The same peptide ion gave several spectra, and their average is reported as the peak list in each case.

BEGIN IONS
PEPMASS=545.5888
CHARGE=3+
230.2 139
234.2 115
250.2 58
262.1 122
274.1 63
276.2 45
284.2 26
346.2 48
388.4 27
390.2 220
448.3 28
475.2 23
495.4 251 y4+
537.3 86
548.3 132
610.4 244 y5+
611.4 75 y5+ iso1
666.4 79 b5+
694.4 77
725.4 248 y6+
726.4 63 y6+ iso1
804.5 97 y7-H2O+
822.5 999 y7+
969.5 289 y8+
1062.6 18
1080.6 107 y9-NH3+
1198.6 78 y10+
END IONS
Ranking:
  YLC(+57.02)TQFPDDGYKK	99%
Calculated mass: 1633.7446 Da | Matched intensity: 67% | Backbone bonds with an ion: 6 of 12

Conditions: The sample was sourced from Zea mays. Fragmentation technique: HCD. Fragment tolerance: 0.5 m/z.